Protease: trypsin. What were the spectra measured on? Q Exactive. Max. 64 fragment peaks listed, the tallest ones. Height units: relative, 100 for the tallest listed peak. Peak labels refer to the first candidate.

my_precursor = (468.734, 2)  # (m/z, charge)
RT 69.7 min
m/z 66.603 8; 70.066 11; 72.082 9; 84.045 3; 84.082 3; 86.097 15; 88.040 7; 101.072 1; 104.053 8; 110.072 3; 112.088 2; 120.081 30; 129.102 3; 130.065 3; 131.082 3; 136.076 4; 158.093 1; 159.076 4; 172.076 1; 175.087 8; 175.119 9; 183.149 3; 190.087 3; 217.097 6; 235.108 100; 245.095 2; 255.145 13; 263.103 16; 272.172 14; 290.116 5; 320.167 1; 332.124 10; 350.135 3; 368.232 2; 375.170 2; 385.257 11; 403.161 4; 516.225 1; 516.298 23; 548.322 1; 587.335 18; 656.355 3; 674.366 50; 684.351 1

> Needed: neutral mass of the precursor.
(m/z − 1.00728) × 2 = 935.453 Da.

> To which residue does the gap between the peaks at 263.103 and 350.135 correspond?
The spacing of 87.032 matches serine (S), whose residue mass is 87.032.

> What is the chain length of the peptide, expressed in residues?
Its length is 8 residues.

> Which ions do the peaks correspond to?
175.119 y1, 272.172 y2, 385.257 y3, 516.298 y4, 587.335 y5, 674.366 y6, 263.103 b2, 350.135 b3, 158.093 y1-NH3, 255.145 y2-NH3, 368.232 y3-NH3, 656.355 y6-H2O, 245.095 b2-H2O, 332.124 b3-H2O, 403.161 b4-H2O, 88.040 a1, 235.108 a2, 131.082 SA-CO internal, 159.076 SA internal, 290.116 SAM internal, 70.066 Imm-P, 86.097 Imm-L/I, 104.053 Imm-M, 112.088 Imm-R-NH3, 120.081 Imm-F

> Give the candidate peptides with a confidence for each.
* DFSAMLPR: 99%

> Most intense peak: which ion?
The signal at m/z 235.108 is annotated a2: the first 2 residues (DF), charge 1+, minus CO.

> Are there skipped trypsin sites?
Zero.

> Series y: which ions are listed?
y1, y2, y3, y4, y5 and y6.

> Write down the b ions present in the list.
b2 and b3.